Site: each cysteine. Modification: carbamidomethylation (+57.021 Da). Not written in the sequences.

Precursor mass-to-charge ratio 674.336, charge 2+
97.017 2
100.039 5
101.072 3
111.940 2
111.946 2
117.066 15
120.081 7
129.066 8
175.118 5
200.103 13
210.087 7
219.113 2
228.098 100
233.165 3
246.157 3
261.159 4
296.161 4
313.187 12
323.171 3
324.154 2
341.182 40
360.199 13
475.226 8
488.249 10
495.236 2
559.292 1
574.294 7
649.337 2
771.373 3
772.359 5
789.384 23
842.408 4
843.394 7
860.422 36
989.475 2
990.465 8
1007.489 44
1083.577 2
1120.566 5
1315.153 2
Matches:
* (+27.99)-AQIFANTVDNAR [85%]
* another sequence or form [15%]
Calculated monoisotopic mass: 1346.6579 Da
Intensity explained: 90%
Bond coverage: 10 of 11
Precursor neutral mass: 1346.657 Da
Annotation: 100.039 is b1 | 101.072 is immonium Q | 120.081 is immonium F | 175.118 is y1 | 200.103 is a2 | 210.087 is b2-H2O | 219.113 is internal FA | 228.098 is b2 | 233.165 is internal IF-CO | 246.157 is y2 | 261.159 is internal IF | 313.187 is a3 | 323.171 is b3-H2O | 324.154 is b3-NH3 | 341.182 is b3 | 360.199 is y3 | 475.226 is y4 | 488.249 is b4 | 559.292 is b5 | 574.294 is y5 | 771.373 is y7-H2O | 772.359 is y7-NH3 | 789.384 is y7 | 842.408 is y8-H2O | 843.394 is y8-NH3 | 860.422 is y8 | 989.475 is y9-H2O | 990.465 is y9-NH3 | 1007.489 is y9 | 1120.566 is y10

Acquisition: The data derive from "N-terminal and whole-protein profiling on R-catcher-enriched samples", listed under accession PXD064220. The sample analysed here came from Homo sapiens. Conditions of this sample: material: cell line lysate, R-catcher-enriched proteins; treatment: R-catcher pull-down (N-terminal arginylation binder); extract: whole-protein tryptic digest, high-pH RPLC fractionated; fraction: high-pH fraction 12. Digestion: trypsin. Run on Q Exactive, fragmented with HCD.